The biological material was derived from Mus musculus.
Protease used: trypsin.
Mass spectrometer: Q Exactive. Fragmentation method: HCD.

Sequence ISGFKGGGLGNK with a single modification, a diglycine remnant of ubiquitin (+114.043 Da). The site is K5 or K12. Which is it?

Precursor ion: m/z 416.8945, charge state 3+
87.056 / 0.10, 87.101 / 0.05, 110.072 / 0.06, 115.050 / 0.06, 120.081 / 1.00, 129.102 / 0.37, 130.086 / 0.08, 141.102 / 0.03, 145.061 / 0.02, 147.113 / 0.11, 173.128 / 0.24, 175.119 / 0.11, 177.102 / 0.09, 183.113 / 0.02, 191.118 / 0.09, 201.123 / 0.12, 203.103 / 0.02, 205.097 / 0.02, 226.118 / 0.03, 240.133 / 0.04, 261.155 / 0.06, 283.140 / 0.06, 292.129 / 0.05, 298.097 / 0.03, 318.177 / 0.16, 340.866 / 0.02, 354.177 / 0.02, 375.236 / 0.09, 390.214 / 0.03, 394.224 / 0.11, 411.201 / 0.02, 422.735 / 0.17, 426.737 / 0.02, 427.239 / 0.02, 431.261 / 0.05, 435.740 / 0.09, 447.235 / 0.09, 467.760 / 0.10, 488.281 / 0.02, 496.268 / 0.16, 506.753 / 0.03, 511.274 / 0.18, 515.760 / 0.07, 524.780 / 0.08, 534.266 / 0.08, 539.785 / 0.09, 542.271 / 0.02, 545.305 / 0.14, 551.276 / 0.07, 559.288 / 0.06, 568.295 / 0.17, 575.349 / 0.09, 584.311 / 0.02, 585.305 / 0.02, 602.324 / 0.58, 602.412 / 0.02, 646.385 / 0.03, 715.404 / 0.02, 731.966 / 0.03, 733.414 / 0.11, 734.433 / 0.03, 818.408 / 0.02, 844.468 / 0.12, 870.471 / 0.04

Compatible with y1 at 147.113, y3 at 318.177 and y4 at 431.261: K5. Not compatible: K12. The modification lies on K5, hence ISGFK[+114.0429]GGGLGNK.

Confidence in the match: 0.99
Explained peaks: 147.113 y1 +K; 261.155 y2 +N; 318.177 y3 +G; 431.261 y4 +L; 488.281 y5 +G; 545.305 y6 +G; 602.324 y7 +G; 844.468 y8 +K[+114.0429]; 422.735 y8++; 496.268 y9++ +F; 524.780 y10++ +G; 568.295 y11++ +S; 201.123 b2 +IS; 818.408 b8; 129.102 y1-H2O; 130.086 y1-NH3; 585.305 y7-NH3; 559.288 y11-H2O++; 183.113 b2-H2O; 240.133 b3-H2O; 173.128 a2; 115.050 internal-GG; 145.061 internal-SG; 177.102 internal-GF-CO; 205.097 internal-GF; 292.129 internal-SGF; 390.214 internal-FK[+114.0429]; 447.235 internal-GFK[+114.0429]; 534.266 internal-SGFK[+114.0429]; 87.056 N immonium; 120.081 F immonium
Probable second peptide in the scan: FAC[+57.0215]HSASLTVR, charge 3, m/z 416.88; its peaks: 175.119 y1; 375.236 y3; 575.349 y5; 646.385 y6; 733.414 y7